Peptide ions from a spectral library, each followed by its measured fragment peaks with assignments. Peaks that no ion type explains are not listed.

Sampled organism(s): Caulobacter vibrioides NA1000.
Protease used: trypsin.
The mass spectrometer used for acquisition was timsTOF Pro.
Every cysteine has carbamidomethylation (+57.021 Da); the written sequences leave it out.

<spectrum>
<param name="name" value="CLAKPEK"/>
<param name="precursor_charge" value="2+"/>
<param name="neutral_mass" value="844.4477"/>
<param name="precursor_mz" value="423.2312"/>
<msms>
<Peak mass_to_charge="199.108" rel_int="4" label="internal PE-CO"/>
<Peak mass_to_charge="227.101" rel_int="7" label="internal PE"/>
<Peak mass_to_charge="246.126" rel_int="32" label="a2"/>
<Peak mass_to_charge="258.143" rel_int="7" label="y2-H2O"/>
<Peak mass_to_charge="274.120" rel_int="10" label="b2"/>
<Peak mass_to_charge="276.153" rel_int="7" label="y2"/>
<Peak mass_to_charge="327.147" rel_int="2" label="b3-H2O"/>
<Peak mass_to_charge="345.158" rel_int="13" label="b3"/>
<Peak mass_to_charge="355.197" rel_int="15" label="y3-H2O"/>
<Peak mass_to_charge="373.207" rel_int="100" label="y3"/>
<Peak mass_to_charge="426.233" rel_int="3" label="internal AKPE"/>
<Peak mass_to_charge="456.229" rel_int="2" label="b4-NH3"/>
<Peak mass_to_charge="473.251" rel_int="1" label="b4"/>
<Peak mass_to_charge="483.287" rel_int="10" label="y4-H2O"/>
<Peak mass_to_charge="501.300" rel_int="14" label="y4"/>
<Peak mass_to_charge="553.280" rel_int="2" label="b5-NH3"/>
<Peak mass_to_charge="554.329" rel_int="5" label="y5-H2O"/>
<Peak mass_to_charge="555.316" rel_int="3" label="y5-NH3"/>
<Peak mass_to_charge="570.308" rel_int="1" label="b5"/>
<Peak mass_to_charge="572.338" rel_int="47" label="y5"/>
<Peak mass_to_charge="667.407" rel_int="1" label="y6-H2O"/>
<Peak mass_to_charge="671.348" rel_int="2" label="a6"/>
<Peak mass_to_charge="681.332" rel_int="2" label="b6-H2O"/>
<Peak mass_to_charge="682.321" rel_int="1" label="b6-NH3"/>
<Peak mass_to_charge="685.424" rel_int="4" label="y6"/>
<Peak mass_to_charge="699.342" rel_int="3" label="b6"/>
<Peak mass_to_charge="845.455" rel_int="10" label="parent"/>
</msms>
</spectrum>
ID confidence: 99%

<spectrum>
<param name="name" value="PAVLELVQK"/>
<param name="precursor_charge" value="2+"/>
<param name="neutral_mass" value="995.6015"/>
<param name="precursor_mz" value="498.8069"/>
<msms>
<Peak mass_to_charge="243.131" rel_int="10" label="internal LE"/>
<Peak mass_to_charge="257.159" rel_int="18" label="y2-H2O"/>
<Peak mass_to_charge="258.143" rel_int="35" label="y2-NH3"/>
<Peak mass_to_charge="268.165" rel_int="29" label="b3"/>
<Peak mass_to_charge="275.170" rel_int="12" label="y2"/>
<Peak mass_to_charge="341.220" rel_int="13" label="internal LVQ"/>
<Peak mass_to_charge="342.201" rel_int="25" label="internal VLE"/>
<Peak mass_to_charge="353.254" rel_int="14" label="a4"/>
<Peak mass_to_charge="374.243" rel_int="30" label="y3"/>
<Peak mass_to_charge="381.249" rel_int="24" label="b4"/>
<Peak mass_to_charge="455.285" rel_int="35" label="internal VLEL"/>
<Peak mass_to_charge="470.261" rel_int="12" label="internal ELVQ"/>
<Peak mass_to_charge="482.294" rel_int="10" label="a5"/>
<Peak mass_to_charge="487.324" rel_int="30" label="y4"/>
<Peak mass_to_charge="510.290" rel_int="33" label="b5"/>
<Peak mass_to_charge="598.353" rel_int="7" label="y5-H2O"/>
<Peak mass_to_charge="616.365" rel_int="79" label="y5"/>
<Peak mass_to_charge="623.376" rel_int="64" label="b6"/>
<Peak mass_to_charge="711.435" rel_int="7" label="y6-H2O"/>
<Peak mass_to_charge="722.443" rel_int="12" label="b7"/>
<Peak mass_to_charge="729.448" rel_int="96" label="y6"/>
<Peak mass_to_charge="811.495" rel_int="10" label="y7-NH3"/>
<Peak mass_to_charge="828.521" rel_int="89" label="y7"/>
<Peak mass_to_charge="899.551" rel_int="66" label="y8"/>
<Peak mass_to_charge="996.606" rel_int="100" label="parent"/>
</msms>
</spectrum>
ID confidence: 99%